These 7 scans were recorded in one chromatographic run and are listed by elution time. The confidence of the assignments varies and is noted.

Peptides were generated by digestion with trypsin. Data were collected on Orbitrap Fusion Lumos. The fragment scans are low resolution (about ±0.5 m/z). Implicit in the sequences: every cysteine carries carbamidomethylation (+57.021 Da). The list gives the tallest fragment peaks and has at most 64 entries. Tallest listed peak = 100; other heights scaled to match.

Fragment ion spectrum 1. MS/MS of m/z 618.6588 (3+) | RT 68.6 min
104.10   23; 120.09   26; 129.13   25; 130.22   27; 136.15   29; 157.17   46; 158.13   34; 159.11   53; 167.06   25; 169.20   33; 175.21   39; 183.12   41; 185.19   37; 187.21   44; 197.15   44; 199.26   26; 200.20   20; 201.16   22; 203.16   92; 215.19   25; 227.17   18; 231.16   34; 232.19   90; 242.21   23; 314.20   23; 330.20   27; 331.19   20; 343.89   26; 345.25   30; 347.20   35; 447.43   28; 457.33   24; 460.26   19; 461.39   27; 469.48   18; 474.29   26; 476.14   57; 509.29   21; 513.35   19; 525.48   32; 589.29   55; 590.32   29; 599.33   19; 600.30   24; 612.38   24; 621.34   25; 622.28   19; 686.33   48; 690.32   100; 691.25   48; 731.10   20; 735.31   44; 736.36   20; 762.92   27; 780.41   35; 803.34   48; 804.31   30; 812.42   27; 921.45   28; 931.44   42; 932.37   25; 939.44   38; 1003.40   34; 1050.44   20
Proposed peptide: none found

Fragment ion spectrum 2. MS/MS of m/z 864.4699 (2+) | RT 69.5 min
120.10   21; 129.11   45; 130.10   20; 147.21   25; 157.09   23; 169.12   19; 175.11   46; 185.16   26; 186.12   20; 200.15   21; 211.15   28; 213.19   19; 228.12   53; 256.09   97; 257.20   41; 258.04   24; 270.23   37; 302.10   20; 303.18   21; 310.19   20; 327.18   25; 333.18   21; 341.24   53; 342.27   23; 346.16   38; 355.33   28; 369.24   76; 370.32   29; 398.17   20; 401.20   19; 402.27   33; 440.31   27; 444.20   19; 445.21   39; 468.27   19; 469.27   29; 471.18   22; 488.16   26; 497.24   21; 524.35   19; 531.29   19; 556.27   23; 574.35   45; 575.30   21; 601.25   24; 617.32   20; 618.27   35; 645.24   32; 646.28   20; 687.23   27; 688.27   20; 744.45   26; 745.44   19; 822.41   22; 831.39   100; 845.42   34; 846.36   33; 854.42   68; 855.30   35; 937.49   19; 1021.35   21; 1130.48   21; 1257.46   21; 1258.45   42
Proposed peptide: VGVINGAEQDVAEVAKK selected as M+1 (good, 95%)
Share of listed intensity explained: 26% | Cleavages seen: 8 of 16 | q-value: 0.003
Interpreted peaks: 129.11 a2 or y1-H2O | 157.09 b2 | 228.12 a3 | 256.09 b3 | 346.16 y3 | 369.24 b4 | 445.21 y4 | 556.27 y5-H2O | 574.35 y5 | 575.30 y5 13C | 645.24 y6 | 744.45 y7

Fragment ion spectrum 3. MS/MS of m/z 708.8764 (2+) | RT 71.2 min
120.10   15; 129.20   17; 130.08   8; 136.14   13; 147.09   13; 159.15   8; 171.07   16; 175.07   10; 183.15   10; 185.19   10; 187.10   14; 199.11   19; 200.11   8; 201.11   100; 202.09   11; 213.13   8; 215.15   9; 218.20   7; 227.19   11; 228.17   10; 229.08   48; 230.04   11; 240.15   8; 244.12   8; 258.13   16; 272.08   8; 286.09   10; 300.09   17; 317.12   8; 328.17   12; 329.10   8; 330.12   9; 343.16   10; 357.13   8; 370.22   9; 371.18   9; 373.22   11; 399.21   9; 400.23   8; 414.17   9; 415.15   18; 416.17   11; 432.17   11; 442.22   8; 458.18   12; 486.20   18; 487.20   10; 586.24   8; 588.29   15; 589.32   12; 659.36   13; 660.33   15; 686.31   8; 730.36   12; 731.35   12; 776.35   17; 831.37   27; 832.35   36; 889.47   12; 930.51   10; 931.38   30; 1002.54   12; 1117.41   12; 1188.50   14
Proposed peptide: DIADAVTAAGVDVAK selected as M+1 (good, 90%)
Share of listed intensity explained: 40% | Cleavages seen: 12 of 14
Interpreted peaks: 147.09 y1 | 201.11 a2 | 218.20 y2 | 229.08 b2 | 272.08 a3 | 300.09 b3 | 317.12 y3 | 330.12 y7(2+) | 414.17 y4-H2O | 415.15 b4 | 432.17 y4 | 458.18 a5 | 486.20 b5 | 588.29 y6 | 659.36 y7 | 686.31 b7 | 730.36 y8 | 831.37 y9 | 930.51 y10

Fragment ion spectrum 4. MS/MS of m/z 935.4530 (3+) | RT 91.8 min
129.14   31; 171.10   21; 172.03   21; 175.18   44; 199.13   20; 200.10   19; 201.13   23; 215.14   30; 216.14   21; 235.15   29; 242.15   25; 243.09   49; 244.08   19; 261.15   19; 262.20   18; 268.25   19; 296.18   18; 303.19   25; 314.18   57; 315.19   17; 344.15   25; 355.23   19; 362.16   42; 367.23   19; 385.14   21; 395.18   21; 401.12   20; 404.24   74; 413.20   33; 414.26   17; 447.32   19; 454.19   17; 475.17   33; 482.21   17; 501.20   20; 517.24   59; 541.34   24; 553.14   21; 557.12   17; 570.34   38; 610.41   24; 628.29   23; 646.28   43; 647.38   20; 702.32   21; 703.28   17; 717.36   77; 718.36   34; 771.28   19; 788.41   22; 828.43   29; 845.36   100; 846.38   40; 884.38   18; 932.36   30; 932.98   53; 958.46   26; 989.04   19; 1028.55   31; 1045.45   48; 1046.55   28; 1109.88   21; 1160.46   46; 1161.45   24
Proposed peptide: not identified

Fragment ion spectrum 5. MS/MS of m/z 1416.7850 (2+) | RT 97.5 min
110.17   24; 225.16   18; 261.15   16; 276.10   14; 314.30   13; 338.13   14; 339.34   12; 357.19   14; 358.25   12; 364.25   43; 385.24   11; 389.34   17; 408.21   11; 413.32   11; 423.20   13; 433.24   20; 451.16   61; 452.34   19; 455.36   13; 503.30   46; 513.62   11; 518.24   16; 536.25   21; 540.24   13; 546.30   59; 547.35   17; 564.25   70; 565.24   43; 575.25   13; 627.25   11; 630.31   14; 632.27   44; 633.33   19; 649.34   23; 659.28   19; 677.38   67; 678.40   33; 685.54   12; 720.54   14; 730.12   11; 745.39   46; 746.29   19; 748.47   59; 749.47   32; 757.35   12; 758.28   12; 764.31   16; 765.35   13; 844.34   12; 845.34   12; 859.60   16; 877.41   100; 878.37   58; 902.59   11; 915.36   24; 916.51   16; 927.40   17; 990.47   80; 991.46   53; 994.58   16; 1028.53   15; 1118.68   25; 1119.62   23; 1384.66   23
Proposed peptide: LLHSLIAELKPEM[Oxidation]SGPALAVIENLEK selected as M+1 (firm, 99%)
Share of listed intensity explained: 75% | Cleavages seen: 16 of 25 | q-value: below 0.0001
Interpreted peaks: 110.17 immonium H | 276.10 y2 | 364.25 b3 | 389.34 y3 | 423.20 a4 | 433.24 b4-H2O | 451.16 b4 | 452.34 b4 13C | 503.30 y4 | 536.25 a5 | 546.30 b5-H2O | 547.35 b5-H2O 13C | 564.25 b5 | 632.27 y5 | 633.33 y5 13C | 649.34 a6 | 659.28 b6-H2O | 677.38 b6 | 678.40 b6 13C | 720.54 a7 | 745.39 y6 | 746.29 y6 13C | 748.47 b7 | 749.47 b7 13C | 844.34 y7 | 859.60 b8-H2O | 877.41 b8 | 878.37 b8 13C | 902.59 b17(2+) | 915.36 y8 | 916.51 y8 13C | 990.47 b9 | 991.46 b9 13C | 994.58 b19(2+) | 1028.53 y9 | 1118.68 b10

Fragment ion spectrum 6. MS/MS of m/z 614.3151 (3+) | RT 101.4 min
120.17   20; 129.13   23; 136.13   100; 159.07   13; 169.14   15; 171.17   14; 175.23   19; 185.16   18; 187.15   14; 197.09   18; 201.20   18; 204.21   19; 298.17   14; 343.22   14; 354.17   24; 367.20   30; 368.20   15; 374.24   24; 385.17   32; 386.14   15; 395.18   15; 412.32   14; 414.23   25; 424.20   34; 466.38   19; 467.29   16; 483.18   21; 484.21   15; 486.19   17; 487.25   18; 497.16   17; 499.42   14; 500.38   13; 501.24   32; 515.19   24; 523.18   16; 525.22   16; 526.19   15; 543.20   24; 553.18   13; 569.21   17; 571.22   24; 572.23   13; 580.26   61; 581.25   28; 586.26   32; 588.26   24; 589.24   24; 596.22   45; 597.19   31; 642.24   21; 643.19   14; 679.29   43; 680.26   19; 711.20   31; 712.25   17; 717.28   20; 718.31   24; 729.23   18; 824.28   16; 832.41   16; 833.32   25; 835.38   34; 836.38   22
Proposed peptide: ALGKLMPGEEEVAENPR selected as M+1 (firm, 99%)
Share of listed intensity explained: 23% | Cleavages seen: 7 of 16 | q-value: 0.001
Interpreted peaks: 175.23 y1 | 185.16 b2 | 385.17 b8(2+) | 483.18 b5 | 497.16 y4-H2O | 515.19 y4 | 569.21 y5-NH3 or b11-H2O(2+) | 586.26 y5 | 596.22 b6-H2O | 679.29 y12(2+) | 711.20 b7 | 712.25 b7 13C | 833.32 b16(2+)

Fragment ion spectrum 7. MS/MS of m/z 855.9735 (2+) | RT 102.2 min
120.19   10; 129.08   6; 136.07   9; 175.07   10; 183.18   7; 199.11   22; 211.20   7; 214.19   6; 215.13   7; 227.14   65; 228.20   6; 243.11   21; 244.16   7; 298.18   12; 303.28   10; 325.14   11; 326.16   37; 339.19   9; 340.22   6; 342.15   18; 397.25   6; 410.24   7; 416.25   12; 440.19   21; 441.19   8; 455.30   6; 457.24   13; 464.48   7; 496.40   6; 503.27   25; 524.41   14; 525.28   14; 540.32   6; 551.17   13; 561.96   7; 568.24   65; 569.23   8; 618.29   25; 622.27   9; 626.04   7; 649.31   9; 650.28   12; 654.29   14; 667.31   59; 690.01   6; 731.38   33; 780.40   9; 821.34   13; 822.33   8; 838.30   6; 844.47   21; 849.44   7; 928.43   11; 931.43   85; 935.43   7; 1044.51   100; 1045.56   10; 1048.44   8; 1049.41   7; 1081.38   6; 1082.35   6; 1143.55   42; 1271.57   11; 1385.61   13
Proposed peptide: [Delta:H(2)C(2)]-EAVNQVISLLDSGALR (good, 90%)
Share of listed intensity explained: 72% | Cleavages seen: 12 of 15 | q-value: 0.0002
Interpreted peaks: 175.07 y1 | 199.11 a2 | 227.14 b2 | 298.18 a3 | 326.16 b3 | 342.15 y3-NH3 | 416.25 y4 | 440.19 b4 | 441.19 b4 13C | 457.24 y9-H2O(2+) | 503.27 y5 | 540.32 a5 | 551.17 b5-NH3 | 568.24 b5 | 569.23 b5 13C | 618.29 y6 | 649.31 b6-H2O | 650.28 b6-NH3 | 667.31 b6 | 731.38 y7 | 780.40 b7 | 844.47 y8 | 849.44 b8-H2O | 931.43 y9 | 1044.51 y10 | 1045.56 y10 13C | 1143.55 y11 | 1271.57 y12 | 1385.61 y13